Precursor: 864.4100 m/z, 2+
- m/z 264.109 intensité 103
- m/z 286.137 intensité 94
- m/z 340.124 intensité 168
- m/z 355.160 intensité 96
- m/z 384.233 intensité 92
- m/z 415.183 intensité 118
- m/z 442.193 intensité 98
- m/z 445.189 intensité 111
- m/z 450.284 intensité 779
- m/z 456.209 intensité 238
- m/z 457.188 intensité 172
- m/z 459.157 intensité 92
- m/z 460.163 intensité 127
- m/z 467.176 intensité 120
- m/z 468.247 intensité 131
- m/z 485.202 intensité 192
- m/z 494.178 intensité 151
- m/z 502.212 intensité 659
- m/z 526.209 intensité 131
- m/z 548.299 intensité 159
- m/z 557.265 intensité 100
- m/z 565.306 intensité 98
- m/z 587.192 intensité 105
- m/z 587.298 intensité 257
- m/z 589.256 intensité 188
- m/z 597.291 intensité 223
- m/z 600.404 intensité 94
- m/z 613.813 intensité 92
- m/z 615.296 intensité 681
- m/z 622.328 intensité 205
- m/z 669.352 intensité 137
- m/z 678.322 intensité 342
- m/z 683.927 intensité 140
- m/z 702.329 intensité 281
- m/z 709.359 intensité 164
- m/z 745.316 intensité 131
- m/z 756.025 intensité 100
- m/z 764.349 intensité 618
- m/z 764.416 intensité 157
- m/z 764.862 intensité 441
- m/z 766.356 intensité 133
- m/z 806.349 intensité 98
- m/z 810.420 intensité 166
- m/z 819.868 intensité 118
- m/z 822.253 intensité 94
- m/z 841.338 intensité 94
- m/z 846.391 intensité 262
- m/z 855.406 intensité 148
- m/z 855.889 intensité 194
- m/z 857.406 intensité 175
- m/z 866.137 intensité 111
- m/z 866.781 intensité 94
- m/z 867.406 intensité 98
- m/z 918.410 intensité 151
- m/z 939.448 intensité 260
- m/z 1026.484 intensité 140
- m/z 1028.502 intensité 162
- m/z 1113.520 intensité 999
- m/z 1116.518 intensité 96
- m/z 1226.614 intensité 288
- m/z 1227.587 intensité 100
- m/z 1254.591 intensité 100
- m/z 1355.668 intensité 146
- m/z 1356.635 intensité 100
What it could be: {"SLGDEISSETSGDFRK": "very strong, 99%"}
Mods: none
Error: +2.6 ppm
Protein match: Annexin A3 (ANXA3, A0AC11B6B5)
Position in protein: 139-154
Neutral mass: 1726.805 Da
Residues the ladder does not order: S1-L2, G3-D4, F14-K16
Ions assigned:
355.160  b4-H2O
415.183  LGDE internal
450.284  y3
502.212  b5
557.265  y10^2+
565.306  y4
597.291  b6-H2O
613.813  y11^2+
615.296  b6
622.328  y5
678.322  y12^2+
702.329  b7
709.359  y6
764.349  y14^2+
810.420  y7
855.406  prec-H2O^2+
855.889  prec-NH3^2+
918.410  b9
939.448  y8
1026.484  y9
1113.520  y10
1226.614  y11
1355.668  y12

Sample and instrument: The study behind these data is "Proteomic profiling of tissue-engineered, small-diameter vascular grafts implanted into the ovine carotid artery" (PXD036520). The sample was sourced from Ovis aries. The protein sample was treated with trypsin for digestion. The data come from timsTOF Pro.